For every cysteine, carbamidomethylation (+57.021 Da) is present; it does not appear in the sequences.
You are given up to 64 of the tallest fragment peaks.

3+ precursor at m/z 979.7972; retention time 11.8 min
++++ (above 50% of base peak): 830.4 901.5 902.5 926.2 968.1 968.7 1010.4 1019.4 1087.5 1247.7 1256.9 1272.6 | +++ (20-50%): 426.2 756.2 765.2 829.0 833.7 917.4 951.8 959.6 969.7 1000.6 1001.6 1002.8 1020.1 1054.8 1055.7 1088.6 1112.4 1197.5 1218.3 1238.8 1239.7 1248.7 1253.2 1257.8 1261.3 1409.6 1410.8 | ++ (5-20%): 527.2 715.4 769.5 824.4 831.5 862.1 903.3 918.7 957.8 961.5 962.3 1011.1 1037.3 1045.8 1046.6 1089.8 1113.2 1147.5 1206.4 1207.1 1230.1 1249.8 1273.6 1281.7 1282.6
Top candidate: SETVSQQHQQQQQQGQSVADSTTPGPR
Confidence: 99%
Elemental formula: C117H189N41O48
Calculated mass: 2936.3609 Da
Protein match: Putative RNA guanylyltransferase (LINJ_32_1420, A4I7V3)
Location: 367-393
Taxon: Leishmania infantum
Neutral mass: 2936.370 Da
Residues the ladder does not order: S1-V4, S5-Q11, S21-T22, P24-R27
Fragment assignments:
- 426.2: y4
- 527.2: y5
- 715.4: y7
- 830.4: y8
- 901.5: y9
- 1000.6: y10
- 1087.5: y11
- 1272.6: y13
- 765.2: y15^2
- 829.0: y16^2
- 1261.3: y23^2
- 1281.7: b11
- 1409.6: b12
- 833.7: b14^2
- 862.1: b15^2
- 926.2: b16^2
- 1019.4: b18^2
- 1054.8: b19^2
- 1112.4: b20^2
- 1206.4: b22^2
- 1256.9: b23^2
- 824.4: b14-H2O^2
- 1247.7: b23-H2O^2
- 769.5: b13^2 or y21^3
- 831.5: y8 iso1
- 902.5: y9 iso1
- 1088.6: y11 iso1
- 1273.6: y13 iso1

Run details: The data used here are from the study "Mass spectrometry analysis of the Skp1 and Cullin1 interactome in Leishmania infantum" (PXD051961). Origin (species): Leishmania infantum. Experimental condition: material: promastigote cells; genotype: 3xmyc-mCherry::SKP1 tagged; treatment: anti-myc pull-down, bait SKP1; extract: anti-myc immunoprecipitate, on-bead tryptic digest. Protease: trypsin. Fragment spectra were generated by CID and measured on LTQ Orbitrap Velos. The fragment scans are low resolution (about ±0.5 m/z).